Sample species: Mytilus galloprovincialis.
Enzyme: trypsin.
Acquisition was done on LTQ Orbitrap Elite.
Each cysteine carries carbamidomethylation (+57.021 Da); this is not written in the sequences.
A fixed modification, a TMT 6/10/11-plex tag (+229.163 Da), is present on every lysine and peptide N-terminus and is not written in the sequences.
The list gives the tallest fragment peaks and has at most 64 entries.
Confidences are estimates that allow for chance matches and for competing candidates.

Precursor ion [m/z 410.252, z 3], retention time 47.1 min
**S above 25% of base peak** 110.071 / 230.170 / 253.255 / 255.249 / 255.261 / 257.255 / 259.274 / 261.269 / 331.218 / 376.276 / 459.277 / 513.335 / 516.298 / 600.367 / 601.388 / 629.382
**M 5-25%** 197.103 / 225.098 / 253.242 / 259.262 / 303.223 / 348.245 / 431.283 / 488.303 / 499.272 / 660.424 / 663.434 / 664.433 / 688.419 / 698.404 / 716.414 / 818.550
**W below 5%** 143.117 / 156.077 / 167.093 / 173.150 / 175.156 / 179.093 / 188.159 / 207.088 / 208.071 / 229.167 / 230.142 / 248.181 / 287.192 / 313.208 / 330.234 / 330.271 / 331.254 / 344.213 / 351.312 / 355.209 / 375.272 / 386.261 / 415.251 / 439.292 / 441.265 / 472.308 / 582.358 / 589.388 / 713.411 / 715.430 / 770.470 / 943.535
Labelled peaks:
| m/z | ion |
|---|---|
| 110.07 | Imm-H |
| 197.10 | int(SH-CO) |
| 207.09 | int(SH-H2O) |
| 225.10 | int(SH) |
| 230.17 | tag ion |
| 303.22 | a1+ |
| 331.22 | b1+ |
| 376.28 | y1+ |
| 431.28 | a2+ |
| 441.27 | b2-H2O+ |
| 459.28 | b2+ |
| 488.30 | a3+ |
| 499.27 | b3-NH3+ |
| 513.34 | y2+ |
| 516.30 | b3+ |
| 582.36 | y3-H2O+ |
| 600.37 | y3+ |
| 601.39 | a4+ |
| 629.38 | b4+ |
| 688.42 | a5+ |
| 698.40 | b5-H2O+ |
| 716.41 | b5+ |
| 770.47 | y5+ |
Sequence: TQGLSHK
Probability correct: 0.99
Mods: only the fixed ones
Calculated mass: 1227.7341 Da
Intensity explained: 59%
Protein match: Peptidase M12A domain-containing protein (MGAL_10B069747, A0A8B6DRB2)
Protein positions: 218-224
Observed mass: 1227.734 Da